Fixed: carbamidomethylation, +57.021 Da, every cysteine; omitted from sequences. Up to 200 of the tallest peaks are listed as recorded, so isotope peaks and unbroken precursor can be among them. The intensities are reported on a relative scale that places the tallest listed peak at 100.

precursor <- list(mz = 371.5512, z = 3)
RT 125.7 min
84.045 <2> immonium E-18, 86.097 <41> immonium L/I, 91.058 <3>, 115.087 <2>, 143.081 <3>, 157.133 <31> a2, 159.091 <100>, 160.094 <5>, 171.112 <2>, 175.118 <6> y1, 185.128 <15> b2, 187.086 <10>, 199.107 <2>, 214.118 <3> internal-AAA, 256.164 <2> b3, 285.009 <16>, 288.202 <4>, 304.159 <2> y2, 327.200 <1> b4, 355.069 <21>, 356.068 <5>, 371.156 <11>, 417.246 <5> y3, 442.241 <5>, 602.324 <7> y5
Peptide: ALAAALGQIER - 99%
Modifications: none | Chemical formula: C48H85N15O15 | Precursor mass error: -2.9 ppm | Measured neutral mass: 1111.632 Da | Order not fixed by the main ion series: A1-L2, A5-L6, G7-Q8

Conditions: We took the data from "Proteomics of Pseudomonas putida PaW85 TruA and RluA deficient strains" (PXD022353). Sample organism: Pseudomonas putida KT2440. Sample details: strain: PaW85 (KT2440 isogenic); material: whole cells; genotype: rluA deletion; medium: M9 glucose + casamino acids; time: mid-log phase. Digestion of the proteins employed trypsin. Source instrument: LTQ Orbitrap XL.